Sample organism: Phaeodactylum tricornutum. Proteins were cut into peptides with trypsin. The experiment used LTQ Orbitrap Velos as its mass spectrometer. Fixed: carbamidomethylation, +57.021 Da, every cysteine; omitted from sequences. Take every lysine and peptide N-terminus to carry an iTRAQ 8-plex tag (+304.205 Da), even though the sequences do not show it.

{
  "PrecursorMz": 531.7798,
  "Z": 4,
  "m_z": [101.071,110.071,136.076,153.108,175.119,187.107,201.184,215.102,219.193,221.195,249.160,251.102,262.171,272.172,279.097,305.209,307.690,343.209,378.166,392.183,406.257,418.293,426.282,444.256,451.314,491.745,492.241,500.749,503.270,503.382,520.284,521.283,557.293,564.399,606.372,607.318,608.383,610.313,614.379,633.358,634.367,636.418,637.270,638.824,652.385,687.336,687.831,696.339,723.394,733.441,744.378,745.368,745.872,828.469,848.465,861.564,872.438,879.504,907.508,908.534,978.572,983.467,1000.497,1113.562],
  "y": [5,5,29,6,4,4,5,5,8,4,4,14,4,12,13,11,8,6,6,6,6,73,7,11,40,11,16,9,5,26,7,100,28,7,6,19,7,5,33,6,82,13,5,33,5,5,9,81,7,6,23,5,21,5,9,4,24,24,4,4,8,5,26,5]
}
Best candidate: TDLVDYIQQHYTAPR
Conf.: very high
Alternatives: none found
Chemical formula: C88[13C]7H146N25[15N]O29 | Cleavages seen: 14 of 14 | Protein match: Mitochondrial processing peptidase (PTTT1_LOCUS9758, A0A8J9S0U3) | Location: 198-212 | Taxon: Phaeodactylum tricornutum | Measured neutral mass: 2123.090 Da
Labelled peaks:
101.071: immonium Q
110.071: immonium H
136.076: immonium Y
175.119: y1
187.107: internal VD-CO
215.102: internal VD
251.102: internal DY-CO
272.172: y2
279.097: internal DY
343.209: y3
378.166: internal VDY
392.183: internal DYI
406.257: b1
444.256: y4
491.745: y8-H2O++
492.241: y8-NH3++
500.749: y8++
503.270: b2-H2O
521.283: b2
557.293: y9++
606.372: a3
607.318: y5
634.367: b3
638.824: y10++
687.336: y11-H2O++
687.831: y11-NH3++
696.339: y11++
733.441: b4
744.378: y6
745.872: y12++
848.465: b5
872.438: y7
983.467: y8-NH3
1000.497: y8